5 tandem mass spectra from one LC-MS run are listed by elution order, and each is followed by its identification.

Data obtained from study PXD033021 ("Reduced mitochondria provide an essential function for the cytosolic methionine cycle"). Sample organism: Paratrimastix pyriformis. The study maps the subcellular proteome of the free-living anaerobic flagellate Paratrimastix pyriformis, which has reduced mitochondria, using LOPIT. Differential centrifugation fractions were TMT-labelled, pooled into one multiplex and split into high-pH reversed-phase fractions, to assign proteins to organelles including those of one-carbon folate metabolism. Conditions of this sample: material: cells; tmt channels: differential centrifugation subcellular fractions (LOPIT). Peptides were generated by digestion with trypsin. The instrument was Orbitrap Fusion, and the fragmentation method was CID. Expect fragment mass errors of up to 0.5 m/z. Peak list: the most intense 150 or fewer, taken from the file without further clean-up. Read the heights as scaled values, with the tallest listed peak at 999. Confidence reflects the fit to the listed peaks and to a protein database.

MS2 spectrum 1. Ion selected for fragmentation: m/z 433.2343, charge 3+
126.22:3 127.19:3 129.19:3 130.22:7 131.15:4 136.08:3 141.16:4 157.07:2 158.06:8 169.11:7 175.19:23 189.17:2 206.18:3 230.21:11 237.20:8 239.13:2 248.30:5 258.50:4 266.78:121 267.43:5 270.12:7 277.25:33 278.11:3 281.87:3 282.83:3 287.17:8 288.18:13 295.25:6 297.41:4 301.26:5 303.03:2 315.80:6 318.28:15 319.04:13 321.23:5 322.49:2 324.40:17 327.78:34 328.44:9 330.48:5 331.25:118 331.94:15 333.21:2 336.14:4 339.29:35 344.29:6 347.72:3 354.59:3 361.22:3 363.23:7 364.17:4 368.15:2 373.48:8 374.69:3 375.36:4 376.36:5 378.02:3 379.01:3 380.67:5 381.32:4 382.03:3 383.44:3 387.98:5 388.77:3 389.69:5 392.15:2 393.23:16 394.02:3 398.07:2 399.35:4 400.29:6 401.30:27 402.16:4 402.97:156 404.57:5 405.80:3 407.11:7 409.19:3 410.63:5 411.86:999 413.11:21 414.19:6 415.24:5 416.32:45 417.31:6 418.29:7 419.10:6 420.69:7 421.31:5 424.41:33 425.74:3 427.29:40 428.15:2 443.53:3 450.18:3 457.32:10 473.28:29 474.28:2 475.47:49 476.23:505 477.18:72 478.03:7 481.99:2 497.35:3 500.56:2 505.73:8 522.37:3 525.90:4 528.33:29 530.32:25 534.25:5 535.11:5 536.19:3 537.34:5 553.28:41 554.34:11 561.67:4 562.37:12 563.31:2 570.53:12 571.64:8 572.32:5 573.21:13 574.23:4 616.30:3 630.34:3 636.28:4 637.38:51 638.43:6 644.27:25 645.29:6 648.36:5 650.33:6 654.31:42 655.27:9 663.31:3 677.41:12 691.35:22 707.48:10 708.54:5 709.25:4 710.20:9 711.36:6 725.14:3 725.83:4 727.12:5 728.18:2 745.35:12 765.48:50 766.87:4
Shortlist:
#1 [TMT6plex]-MDPATHQLR - very high, 99%
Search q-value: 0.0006 | Observed mass: 1296.681 Da | Order not fixed by the main ion series: M1-D2, P3-A4, Q7-L8
Interpreted peaks:
- y7++, 411.86
- b2, 476.23
- y7-H2O++, 402.97
- b2 isotope, 477.18
- y3, 416.32
- y5, 654.31
- y4, 553.28
- y5++, 327.78
- y4++, 277.25
- b4, 644.27
- y1, 175.19
- y4 isotope, 554.34
- y5 isotope, 655.27
- y3 isotope, 417.31
- b4 isotope, 645.29

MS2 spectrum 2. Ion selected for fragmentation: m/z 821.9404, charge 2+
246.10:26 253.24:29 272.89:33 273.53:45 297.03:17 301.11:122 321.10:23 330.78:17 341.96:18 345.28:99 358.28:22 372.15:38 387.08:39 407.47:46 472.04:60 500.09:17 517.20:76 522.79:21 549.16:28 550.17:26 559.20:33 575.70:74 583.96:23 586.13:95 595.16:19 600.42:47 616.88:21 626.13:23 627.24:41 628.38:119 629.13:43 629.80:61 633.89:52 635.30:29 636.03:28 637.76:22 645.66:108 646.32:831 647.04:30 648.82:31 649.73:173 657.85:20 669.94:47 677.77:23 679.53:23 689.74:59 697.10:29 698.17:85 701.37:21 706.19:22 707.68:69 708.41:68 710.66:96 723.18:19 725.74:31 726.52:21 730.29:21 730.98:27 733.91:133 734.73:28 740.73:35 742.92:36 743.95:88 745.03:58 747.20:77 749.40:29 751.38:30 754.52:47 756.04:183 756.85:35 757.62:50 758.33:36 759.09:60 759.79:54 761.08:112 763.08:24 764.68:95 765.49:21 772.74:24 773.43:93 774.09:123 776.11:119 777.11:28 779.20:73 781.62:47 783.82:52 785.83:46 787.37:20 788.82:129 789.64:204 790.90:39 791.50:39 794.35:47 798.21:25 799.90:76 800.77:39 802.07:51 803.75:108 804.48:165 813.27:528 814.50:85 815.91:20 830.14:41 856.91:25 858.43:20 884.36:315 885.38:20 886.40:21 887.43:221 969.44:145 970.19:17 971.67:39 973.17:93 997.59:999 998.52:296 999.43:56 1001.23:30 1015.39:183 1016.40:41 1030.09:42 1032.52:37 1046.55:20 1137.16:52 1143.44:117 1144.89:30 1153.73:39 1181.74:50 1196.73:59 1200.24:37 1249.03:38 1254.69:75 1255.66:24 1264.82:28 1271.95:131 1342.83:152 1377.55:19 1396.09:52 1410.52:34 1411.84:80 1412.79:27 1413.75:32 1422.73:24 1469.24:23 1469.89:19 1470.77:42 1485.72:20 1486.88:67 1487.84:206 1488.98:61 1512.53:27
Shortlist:
#1 [TMT6plex]-AAQQQGAIPSTEGR - very high, 99%
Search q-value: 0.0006 | Observed mass: 1641.866 Da | Order not fixed by the main ion series: G6-A7, S10-E12, G13-R14
Interpreted peaks:
- b8, 997.59
- y6, 646.32
- b7, 884.36
- b8 isotope, 998.52
- y9, 887.43
- y10, 1015.39
- y13, 1342.83
- a8, 969.44
- b1, 301.11
- b4, 628.38
- y11, 1143.44
- b12, 1411.84
- y10 isotope, 1016.40
- b2, 372.15
- y5, 549.16
- b12 isotope, 1412.79
- b7 isotope, 885.38

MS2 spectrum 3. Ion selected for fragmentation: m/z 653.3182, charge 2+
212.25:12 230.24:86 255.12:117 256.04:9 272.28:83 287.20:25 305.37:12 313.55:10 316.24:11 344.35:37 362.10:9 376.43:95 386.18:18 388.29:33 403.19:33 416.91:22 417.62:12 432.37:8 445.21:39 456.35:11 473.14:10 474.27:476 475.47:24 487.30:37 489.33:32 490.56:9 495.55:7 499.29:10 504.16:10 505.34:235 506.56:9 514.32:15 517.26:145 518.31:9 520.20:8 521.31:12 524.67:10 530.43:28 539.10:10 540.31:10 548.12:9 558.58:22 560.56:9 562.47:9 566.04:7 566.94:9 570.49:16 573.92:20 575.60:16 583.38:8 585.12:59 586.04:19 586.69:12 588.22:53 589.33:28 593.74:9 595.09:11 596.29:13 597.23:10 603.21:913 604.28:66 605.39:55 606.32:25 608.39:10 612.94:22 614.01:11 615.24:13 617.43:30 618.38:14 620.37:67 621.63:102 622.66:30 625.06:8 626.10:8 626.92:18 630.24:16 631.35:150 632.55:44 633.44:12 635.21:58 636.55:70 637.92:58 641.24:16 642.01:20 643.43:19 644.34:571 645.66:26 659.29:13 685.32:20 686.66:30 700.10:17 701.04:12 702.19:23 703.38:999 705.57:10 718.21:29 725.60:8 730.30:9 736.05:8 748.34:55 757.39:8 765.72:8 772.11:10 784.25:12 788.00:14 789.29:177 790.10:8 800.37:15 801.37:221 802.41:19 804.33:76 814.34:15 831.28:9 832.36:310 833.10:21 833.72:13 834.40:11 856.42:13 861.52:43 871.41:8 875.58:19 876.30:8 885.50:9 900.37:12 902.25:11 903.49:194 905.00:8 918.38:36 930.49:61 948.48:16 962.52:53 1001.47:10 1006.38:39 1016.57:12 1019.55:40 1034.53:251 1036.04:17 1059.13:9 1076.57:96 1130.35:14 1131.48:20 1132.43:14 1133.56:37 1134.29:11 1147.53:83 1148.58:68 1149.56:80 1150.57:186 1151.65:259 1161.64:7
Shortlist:
#1 [TMT6plex]-GTEADEAMPR - very high, 99%
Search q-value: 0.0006 | Observed mass: 1304.622 Da | Order not fixed by the main ion series: P9-R10
Interpreted peaks:
- b5, 703.38
- y5, 603.21
- p-H2O++, 644.34
- y4, 474.27
- b6, 832.36
- b8, 1034.53
- b7, 903.49
- y7, 789.29
- b3, 517.26
- y2-NH3, 255.12
- y2, 272.28
- y5 isotope, 604.28
- b4, 588.22
- y9, 1019.55
- y8, 918.38
- y3, 403.19
- b2, 388.29
- a3, 489.33
- b1, 287.20
- y4 isotope, 475.47
- b5-H2O, 685.32
- b3 isotope, 518.31
- y7 isotope, 790.10

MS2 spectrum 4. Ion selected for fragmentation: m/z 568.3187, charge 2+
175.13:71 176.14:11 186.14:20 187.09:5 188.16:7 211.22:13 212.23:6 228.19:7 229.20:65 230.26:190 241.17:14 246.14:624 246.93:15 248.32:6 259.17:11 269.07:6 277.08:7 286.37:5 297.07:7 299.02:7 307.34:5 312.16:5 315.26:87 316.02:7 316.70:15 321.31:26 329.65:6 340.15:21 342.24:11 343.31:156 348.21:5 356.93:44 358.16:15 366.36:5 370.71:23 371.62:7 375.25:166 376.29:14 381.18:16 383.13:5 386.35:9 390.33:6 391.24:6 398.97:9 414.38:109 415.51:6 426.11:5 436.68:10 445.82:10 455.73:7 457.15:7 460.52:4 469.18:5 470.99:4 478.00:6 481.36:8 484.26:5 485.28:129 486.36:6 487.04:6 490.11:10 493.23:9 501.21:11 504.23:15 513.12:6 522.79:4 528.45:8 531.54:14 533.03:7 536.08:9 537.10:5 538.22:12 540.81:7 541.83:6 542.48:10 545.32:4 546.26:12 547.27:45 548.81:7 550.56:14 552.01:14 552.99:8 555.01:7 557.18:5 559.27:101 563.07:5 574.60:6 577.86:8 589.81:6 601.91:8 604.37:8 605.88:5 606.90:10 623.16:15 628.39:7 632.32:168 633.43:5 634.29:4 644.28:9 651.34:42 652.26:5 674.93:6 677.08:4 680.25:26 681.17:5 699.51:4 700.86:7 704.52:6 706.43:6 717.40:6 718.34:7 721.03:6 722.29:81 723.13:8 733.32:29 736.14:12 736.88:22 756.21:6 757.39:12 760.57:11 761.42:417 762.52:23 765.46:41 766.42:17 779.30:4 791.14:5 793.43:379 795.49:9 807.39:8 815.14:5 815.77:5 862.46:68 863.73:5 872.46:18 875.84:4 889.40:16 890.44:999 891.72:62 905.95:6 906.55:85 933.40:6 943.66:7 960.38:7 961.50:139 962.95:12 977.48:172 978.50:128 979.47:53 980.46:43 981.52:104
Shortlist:
#1 [TMT6plex]-IAAFEEAR - very high, 99%
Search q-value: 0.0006 | Observed mass: 1134.623 Da | Order not fixed by the main ion series: none
Interpreted peaks:
- b6, 890.44
- y2, 246.14
- b5, 761.42
- y7, 793.43
- b4, 632.32
- y3, 375.25
- b1, 343.31
- b7, 961.50
- b3, 485.28
- b2, 414.38
- p-H2O++, 559.27
- a1, 315.26
- y6, 722.29
- y1, 175.13
- a6, 862.46
- y2-NH3, 229.20
- y5, 651.34
- b5 isotope, 762.52
- y3 isotope, 376.29
- y6 isotope, 723.13
- b2 isotope, 415.51
- b3 isotope, 486.36
- b4 isotope, 633.43
- y5 isotope, 652.26

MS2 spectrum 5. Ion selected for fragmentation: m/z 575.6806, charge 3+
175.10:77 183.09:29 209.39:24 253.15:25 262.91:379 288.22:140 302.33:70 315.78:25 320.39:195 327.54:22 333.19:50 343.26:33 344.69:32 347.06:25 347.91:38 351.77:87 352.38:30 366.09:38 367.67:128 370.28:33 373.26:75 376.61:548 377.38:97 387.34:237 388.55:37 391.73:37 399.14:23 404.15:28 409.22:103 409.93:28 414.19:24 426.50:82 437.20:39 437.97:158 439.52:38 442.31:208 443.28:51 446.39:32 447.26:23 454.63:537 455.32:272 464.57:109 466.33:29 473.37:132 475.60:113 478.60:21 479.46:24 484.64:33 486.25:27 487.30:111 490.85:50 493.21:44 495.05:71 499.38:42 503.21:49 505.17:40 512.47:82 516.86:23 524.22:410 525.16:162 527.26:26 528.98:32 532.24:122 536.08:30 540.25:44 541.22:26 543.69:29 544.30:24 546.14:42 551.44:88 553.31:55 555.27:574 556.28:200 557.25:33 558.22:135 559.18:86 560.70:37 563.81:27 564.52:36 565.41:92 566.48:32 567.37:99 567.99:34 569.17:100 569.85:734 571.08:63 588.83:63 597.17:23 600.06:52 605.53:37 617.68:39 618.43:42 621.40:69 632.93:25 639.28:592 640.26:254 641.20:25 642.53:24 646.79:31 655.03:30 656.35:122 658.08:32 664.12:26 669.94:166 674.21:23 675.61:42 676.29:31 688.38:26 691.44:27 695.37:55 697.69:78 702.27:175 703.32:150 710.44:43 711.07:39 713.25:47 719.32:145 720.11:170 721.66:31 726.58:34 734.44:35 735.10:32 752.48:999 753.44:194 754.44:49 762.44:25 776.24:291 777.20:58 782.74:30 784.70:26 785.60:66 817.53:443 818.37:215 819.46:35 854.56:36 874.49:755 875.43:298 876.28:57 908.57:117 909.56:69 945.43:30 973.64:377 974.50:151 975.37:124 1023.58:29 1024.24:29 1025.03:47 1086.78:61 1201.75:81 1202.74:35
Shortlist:
#1 [TMT6plex]-LVLFDGVLDHVLR - very high, 99%
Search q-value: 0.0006 | Observed mass: 1724.020 Da | Order not fixed by the main ion series: none
Interpreted peaks:
- y6, 752.48
- b6, 874.49
- p-H2O+++, 569.85
- y5, 639.28
- b3, 555.27
- y6++, 376.61
- y8++, 454.63
- b5, 817.53
- y4, 524.22
- y4++, 262.91
- b7, 973.64
- b6 isotope, 875.43
- b12++, 776.24
- y5 isotope, 640.26
- y3, 387.34
- b5 isotope, 818.37
- b2, 442.31
- b3 isotope, 556.28
- y5++, 320.39
- y6 isotope, 753.44
- b4, 702.27
- b10++, 669.94
- y4 isotope, 525.16
- b6++, 437.97
- b7 isotope, 974.50
- b11++, 719.32
- y2, 288.22
- y8, 908.57
- b7++, 487.30
- y7++, 426.50
- y9++, 512.47
- b9, 1201.75
- y1, 175.10
- y8 isotope, 909.56
- b8, 1086.78
- b2 isotope, 443.28
- b9 isotope, 1202.74
- b1, 343.26
- y9, 1023.58